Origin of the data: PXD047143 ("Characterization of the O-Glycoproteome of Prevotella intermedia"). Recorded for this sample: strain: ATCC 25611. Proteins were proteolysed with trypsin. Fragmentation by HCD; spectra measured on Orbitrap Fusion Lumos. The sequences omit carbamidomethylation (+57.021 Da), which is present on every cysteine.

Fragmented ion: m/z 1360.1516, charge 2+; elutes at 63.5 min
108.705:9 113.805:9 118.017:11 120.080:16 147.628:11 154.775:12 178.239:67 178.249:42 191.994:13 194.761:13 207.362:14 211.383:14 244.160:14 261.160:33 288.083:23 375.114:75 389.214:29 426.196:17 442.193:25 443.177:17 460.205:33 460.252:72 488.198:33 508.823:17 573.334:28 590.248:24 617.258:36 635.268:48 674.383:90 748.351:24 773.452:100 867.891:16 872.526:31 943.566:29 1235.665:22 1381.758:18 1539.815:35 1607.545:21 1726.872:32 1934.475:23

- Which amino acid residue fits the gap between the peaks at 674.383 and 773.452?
  For a gap of 99.069, the match is valine (V), with residue mass 99.068.

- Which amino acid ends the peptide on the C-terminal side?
  Lysine (K)

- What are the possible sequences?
  SGDDIFLMDGEGTFYQAVVTLANQK, 0.99

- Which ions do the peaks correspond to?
  120.080 [imm(F)]; 261.160 [internal-IF]; 288.083 [internal-GDD]; 375.114 [b4]; 389.214 [y3]; 460.205 [a5]; 460.252 [y4]; 488.198 [b5]; 573.334 [y5]; 617.258 [b6-H2O]; 635.268 [b6]; 674.383 [y6]; 748.351 [b7]; 773.452 [y7]; 872.526 [y8]; 943.566 [y9]; 1381.758 [y12]; 1539.815 [y14]

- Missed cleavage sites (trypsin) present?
  There are none.

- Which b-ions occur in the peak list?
  b4, b5, b6 and b7.